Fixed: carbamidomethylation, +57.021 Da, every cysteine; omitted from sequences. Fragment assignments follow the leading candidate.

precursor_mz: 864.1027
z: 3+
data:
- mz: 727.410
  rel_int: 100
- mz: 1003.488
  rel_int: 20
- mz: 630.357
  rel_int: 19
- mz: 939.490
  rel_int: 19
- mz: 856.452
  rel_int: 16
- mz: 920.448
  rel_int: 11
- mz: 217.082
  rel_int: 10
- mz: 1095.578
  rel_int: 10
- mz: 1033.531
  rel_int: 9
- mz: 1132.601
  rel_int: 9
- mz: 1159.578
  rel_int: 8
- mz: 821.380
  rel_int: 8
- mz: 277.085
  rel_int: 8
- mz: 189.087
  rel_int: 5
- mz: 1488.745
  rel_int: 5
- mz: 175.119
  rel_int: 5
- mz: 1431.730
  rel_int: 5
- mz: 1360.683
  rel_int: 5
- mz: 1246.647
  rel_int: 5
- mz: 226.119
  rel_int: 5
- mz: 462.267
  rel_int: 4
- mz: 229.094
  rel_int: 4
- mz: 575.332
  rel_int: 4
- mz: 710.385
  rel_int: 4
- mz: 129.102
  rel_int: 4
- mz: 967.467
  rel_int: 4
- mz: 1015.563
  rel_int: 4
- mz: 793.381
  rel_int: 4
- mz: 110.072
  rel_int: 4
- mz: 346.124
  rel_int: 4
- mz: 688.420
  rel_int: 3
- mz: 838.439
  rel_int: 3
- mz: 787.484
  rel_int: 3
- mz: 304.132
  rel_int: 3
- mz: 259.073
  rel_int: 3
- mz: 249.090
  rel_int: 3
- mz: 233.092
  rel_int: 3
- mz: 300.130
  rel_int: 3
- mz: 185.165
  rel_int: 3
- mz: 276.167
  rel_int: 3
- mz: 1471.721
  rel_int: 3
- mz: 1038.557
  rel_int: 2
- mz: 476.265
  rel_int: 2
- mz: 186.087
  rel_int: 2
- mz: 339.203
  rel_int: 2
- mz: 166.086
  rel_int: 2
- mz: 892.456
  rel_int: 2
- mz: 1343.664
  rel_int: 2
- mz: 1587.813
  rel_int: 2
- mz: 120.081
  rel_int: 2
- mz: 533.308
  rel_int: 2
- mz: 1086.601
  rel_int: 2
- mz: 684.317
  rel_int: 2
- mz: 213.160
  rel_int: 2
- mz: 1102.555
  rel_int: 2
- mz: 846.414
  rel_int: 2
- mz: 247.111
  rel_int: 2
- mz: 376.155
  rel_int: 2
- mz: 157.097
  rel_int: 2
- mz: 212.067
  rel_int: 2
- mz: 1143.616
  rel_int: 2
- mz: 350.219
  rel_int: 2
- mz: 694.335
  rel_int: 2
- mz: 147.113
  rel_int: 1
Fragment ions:
175.119,y1 +R
276.167,y2 +T
462.267,y4 +SV
533.308,y5 +A
630.357,y6 +P
727.410,y7 +P
856.452,y8 +E
1003.488,y9 +M(+15.99)
1102.555,y10 +V
1159.578,y11 +G
217.082,b2 +SE
346.124,b3 +E
684.317,b6 +PQL
821.380,b7 +H
920.448,b8 +V
1033.531,b9 +L
1132.601,b10 +V
1246.647,b11 +N
1360.683,b12 +N
1431.730,b13 +A
1488.745,b14 +G
1587.813,b15 +V
710.385,y7-NH3
838.439,y8-H2O
939.490,y9-CH4SO
1038.557,y10-CH4SO
1095.578,y11-CH4SO
1343.664,b12-NH3
1471.721,b14-NH3
189.087,a2
793.381,a7
892.456,a8
129.102,int GV-CO
157.097,int GV
185.165,int VL-CO
186.087,int NA
213.160,int VL
226.119,int PQ
229.094,int NN
247.111,int VM(+15.99)
249.090,int M(+15.99)E-CO
259.073,int M(+15.99)E-H2O
277.085,int M(+15.99)E
300.130,int NNA
304.132,int GVM(+15.99)
339.203,int PQL
350.219,int LHV
376.155,int VM(+15.99)E
476.265,int PQLH
575.332,int PQLHV
110.072,imm. H
Leading candidate: SEEPQLHVLVNNAGVM(+15.99)EPPASVTR, 0.99
Calculated mass: 2589.2857 Da
Precursor error: +0.2 ppm
Bonds covered: 19 of 23
Protein match: Retinol dehydrogenase 13-like (LOC118275700, A0A2H1V0I4)
Location: 116-139
Species: Spodoptera frugiperda
Residues whose order the peaks leave open: S1-E2, P4-L6, S21-V22

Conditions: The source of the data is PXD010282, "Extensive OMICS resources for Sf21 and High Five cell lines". Organisms in this study: Spodoptera frugiperda and Trichoplusia ni. The digesting enzyme was trypsin. Fragment peaks have been charge-reduced to 1+ wherever their charge could be determined.